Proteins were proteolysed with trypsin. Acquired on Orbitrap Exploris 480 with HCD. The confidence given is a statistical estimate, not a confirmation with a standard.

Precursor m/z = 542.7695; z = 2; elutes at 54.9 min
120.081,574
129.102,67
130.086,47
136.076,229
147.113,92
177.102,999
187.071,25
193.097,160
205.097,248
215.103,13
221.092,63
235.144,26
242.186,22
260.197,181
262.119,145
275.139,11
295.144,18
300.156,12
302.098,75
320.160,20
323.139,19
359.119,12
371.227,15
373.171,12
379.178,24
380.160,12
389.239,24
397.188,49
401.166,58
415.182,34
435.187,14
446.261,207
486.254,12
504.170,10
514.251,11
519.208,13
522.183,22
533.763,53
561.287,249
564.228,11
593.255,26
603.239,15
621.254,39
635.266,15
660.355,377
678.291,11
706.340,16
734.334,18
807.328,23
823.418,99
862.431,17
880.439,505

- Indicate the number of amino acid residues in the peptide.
  Residues: 10.

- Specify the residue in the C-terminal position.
  Lysine, written K.

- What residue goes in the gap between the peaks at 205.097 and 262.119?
  It works out to 57.022, which fits glycine (G) (residue mass 57.021).

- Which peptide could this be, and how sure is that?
  GFGYVDGELK
Confidence: very high
Alternatives: n/a

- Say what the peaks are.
  147.11: y1
260.20: y2
389.24: y3
446.26: y4
561.29: y5
660.36: y6
823.42: y7
880.44: y8
205.10: b2
262.12: b3
129.10: y1-H2O
130.09: y1-NH3
242.19: y2-H2O
371.23: y3-H2O
862.43: y8-H2O
678.29: b7-H2O
807.33: b8-H2O
177.10: a2
533.76: precursor-H2O^2+
187.07: internal-GE
193.10: internal-GY-CO
215.10: internal-VD
221.09: internal-GY
300.16: internal-GEL
302.10: internal-DGE
320.16: internal-GYV
401.17: internal-VDGE
415.18: internal-DGEL
435.19: internal-GYVD
120.08: immonium F
136.08: immonium Y

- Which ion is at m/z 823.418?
  The ion observed at m/z 823.418 is y7. It represents the last 7 residues (YVDGELK), charge 1+.

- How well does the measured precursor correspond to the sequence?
  Error +0.7 ppm vs. calculated m/z 542.7691.

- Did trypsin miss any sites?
  None.

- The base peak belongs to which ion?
  m/z 177.102 is a2: the first 2 residues (GF), charge 1+, minus CO.